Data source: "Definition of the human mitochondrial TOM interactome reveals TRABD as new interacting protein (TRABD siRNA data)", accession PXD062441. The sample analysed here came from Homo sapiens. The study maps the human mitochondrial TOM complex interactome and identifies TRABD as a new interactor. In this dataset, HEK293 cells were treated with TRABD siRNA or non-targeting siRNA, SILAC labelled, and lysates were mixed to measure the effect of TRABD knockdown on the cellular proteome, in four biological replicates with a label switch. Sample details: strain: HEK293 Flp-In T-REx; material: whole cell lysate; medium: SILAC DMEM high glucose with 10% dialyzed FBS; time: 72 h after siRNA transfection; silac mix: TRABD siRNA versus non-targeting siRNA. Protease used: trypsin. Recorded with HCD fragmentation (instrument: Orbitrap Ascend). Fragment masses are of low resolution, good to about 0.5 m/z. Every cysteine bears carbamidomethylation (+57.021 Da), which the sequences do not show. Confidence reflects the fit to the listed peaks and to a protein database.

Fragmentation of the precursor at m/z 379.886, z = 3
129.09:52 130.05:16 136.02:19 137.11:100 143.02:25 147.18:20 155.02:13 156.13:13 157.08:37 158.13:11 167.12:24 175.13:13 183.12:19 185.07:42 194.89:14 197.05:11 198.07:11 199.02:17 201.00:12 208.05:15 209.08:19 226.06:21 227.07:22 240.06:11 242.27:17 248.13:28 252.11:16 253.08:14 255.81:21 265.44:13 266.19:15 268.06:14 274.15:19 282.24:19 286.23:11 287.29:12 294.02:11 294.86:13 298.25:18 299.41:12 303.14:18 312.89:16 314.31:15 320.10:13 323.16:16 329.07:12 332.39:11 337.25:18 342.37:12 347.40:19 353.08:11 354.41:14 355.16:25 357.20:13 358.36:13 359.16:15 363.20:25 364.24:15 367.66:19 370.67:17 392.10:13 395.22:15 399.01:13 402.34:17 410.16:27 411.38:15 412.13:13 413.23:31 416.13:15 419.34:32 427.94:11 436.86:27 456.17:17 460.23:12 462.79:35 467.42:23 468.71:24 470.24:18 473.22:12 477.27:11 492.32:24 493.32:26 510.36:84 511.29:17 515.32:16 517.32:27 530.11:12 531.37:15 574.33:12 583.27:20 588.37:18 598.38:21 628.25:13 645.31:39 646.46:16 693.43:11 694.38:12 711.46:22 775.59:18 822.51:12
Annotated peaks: 167.12 is y(1)-H2O | 185.07 is y(1) | 248.13 is b(2)-H2O | 255.81 is y(4)^2 | 266.19 is b(2) | 363.20 is b(3) or b(6)^2 | 395.22 is y(3)-H2O | 413.23 is y(3) | 436.86 is y(7)^2 | 477.27 is b(8)^2 | 510.36 is y(4) | 511.29 is y(4) M+1
Best hit: K[Label:13C(6)15N(2)]EPEK[Label:13C(6)15N(2)]PIDR[Label:13C(6)15N(4)]
Reliability: almost certain, 99%
Alternative assignments: none in contention
Molecular formula: C30[13C]18H82N6[15N]8O16
Theoretical neutral mass: 1136.6400 Da
Bonds covered: 4 of 8
From protein: Histone deacetylase complex subunit SAP18 (SAP18, O00422)
Position in protein: 14-22
Taxon: Homo sapiens
Precursor neutral mass: 1136.636 Da